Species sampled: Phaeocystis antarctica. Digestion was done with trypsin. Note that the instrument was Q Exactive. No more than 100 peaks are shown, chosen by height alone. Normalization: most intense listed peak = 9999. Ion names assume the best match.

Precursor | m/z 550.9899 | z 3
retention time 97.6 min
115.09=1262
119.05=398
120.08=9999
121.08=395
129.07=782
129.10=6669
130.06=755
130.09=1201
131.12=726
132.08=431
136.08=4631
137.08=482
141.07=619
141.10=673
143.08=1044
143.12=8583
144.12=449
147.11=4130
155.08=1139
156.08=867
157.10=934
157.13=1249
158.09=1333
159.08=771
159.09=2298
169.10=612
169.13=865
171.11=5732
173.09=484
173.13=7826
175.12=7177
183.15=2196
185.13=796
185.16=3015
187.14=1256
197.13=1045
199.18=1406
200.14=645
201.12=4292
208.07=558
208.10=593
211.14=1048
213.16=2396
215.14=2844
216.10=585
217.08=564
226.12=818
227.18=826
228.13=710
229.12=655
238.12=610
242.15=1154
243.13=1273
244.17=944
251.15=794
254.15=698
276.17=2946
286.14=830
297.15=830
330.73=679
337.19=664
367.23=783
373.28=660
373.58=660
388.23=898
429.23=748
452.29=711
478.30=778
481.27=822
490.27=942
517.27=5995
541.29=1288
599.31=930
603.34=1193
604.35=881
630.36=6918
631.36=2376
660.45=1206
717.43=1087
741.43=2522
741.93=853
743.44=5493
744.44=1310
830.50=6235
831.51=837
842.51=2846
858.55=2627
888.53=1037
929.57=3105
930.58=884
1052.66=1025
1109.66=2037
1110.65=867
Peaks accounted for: {"175.12": "y1 +R", "388.23": "y3 +NV", "517.27": "y4 +E", "630.36": "y5 +L", "743.44": "y6 +I", "842.51": "y7 +V", "478.30": "y8^2 +L", "1052.66": "y9 +P", "1109.66": "y10 +G", "201.12": "b2 +TV", "599.31": "b7", "158.09": "y1-NH3", "603.34": "y11-H2O^2", "254.15": "b3-H2O", "173.13": "a2", "244.17": "a3", "228.13": "internal VAG", "367.23": "internal GPLV", "631.36": "y5 13C"}
Putative IDs:
1) TVAGVNGPLVILENVR | firm, 99%
Elemental formula: C73H127N21O22; Mass error: +0.9 ppm; Intensity explained: 31%; Backbone bonds with an ion: 10 of 15; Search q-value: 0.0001; Source protein: ATPase F1/V1/A1 complex alpha/beta subunit N-terminal domain-containing protein (PANT1444_LOCUS3518, A0A7S0HCX8); Location: 31-46; Taxon: Phaeocystis antarctica; Stretches of unproven order: T1-V2, A3-N6, N14-V15